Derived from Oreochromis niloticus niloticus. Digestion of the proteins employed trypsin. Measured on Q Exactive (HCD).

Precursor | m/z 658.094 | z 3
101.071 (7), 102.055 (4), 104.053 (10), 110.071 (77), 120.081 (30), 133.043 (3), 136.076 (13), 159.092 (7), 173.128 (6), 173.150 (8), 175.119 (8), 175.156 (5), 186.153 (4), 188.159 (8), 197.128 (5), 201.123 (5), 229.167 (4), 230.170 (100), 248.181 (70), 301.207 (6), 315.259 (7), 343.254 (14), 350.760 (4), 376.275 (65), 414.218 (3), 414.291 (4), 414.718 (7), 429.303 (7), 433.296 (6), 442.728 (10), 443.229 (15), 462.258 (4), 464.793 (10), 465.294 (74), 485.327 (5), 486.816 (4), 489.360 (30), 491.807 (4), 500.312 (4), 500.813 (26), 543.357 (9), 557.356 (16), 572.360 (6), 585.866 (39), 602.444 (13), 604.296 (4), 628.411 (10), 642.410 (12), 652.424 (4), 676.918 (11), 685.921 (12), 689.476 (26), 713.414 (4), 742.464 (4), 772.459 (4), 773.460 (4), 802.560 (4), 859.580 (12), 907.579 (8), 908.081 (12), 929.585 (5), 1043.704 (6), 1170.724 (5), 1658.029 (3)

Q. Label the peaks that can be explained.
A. y1 +K(+229.16) (376.28), y2 +I (489.36), y3 +L (602.44), y4 +S (689.48), y5 +I (802.56), y6 +G (859.58), y8 +AL (1043.70), b1 +(+229.16)-I (343.25), b2++ +K(+229.16) (350.76), b4 +ND (929.59), b4++ (465.29), b5++ +A (500.81), b6++ +L (557.36), b7 +G (1170.72), b7++ (585.87), b8++ +I (642.41), b9++ +S (685.92), b10++ +L (742.46), b5-H2O++ (491.81), b9-H2O++ (676.92), a1 (315.26), precursor-NH3+++ (652.42), internal-IS-CO (173.13), internal-IS (201.12), tag ion (230.17)

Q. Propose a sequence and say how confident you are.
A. (+229.16)-IK(+229.16)NDALGISLIK(+229.16)
Confidence: confident

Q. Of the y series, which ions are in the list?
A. y1, y2, y3, y4, y5, y6 and y8.

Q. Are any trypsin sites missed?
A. 1 (after K2).

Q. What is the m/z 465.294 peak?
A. m/z 465.294 is due to b4++, that is, the first 4 residues (IKND), charge 2+.

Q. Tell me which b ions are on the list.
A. b1, b2, b4, b5, b6, b7, b8, b9 and b10.